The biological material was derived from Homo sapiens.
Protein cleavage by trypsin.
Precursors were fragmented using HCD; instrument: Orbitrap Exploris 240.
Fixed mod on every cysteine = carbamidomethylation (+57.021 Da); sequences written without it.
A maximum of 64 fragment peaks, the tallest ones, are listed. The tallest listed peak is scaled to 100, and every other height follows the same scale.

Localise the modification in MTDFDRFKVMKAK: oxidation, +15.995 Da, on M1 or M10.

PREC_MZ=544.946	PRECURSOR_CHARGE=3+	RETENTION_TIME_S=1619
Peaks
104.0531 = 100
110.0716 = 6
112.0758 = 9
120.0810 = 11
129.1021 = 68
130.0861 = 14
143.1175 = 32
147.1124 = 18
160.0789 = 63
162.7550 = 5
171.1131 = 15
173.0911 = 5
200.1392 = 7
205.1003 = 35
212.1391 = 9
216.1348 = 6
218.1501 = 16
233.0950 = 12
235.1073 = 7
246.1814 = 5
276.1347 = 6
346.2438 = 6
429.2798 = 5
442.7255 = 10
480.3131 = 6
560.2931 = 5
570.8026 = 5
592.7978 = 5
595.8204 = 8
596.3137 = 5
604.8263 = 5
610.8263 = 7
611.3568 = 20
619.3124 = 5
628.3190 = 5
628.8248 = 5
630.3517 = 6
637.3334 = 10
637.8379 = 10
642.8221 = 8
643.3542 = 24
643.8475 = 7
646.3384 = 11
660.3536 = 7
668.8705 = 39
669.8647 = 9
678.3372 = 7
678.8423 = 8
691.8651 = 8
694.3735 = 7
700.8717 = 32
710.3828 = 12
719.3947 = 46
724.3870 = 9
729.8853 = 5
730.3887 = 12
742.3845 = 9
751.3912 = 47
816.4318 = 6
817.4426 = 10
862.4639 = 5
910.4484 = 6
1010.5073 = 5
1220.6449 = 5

On the basis of y10^2 at 643.3542, y11^2 at 700.8717 and y12^2 at 751.3912, the site that fits is M10, not M1. The modification is on M10: MTDFDRFKVM[+15.9949]KAK.

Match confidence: 0.99
Fragment annotation: 104.0531 = imm M; 120.0810 = imm F; 129.1021 = y1-18; 130.0861 = y1-17; 147.1124 = y1; 200.1392 = y2-18; 205.1003 = a2; 218.1501 = y2; 233.0950 = b2; 346.2438 = y3; 429.2798 = y4-64; 611.3568 = y10-64^2; 643.3542 = y10^2; 668.8705 = y11-64^2; 691.8651 = y11-18^2; 700.8717 = y11^2; 719.3947 = y12-64^2; 742.3845 = y12-18^2; 751.3912 = y12^2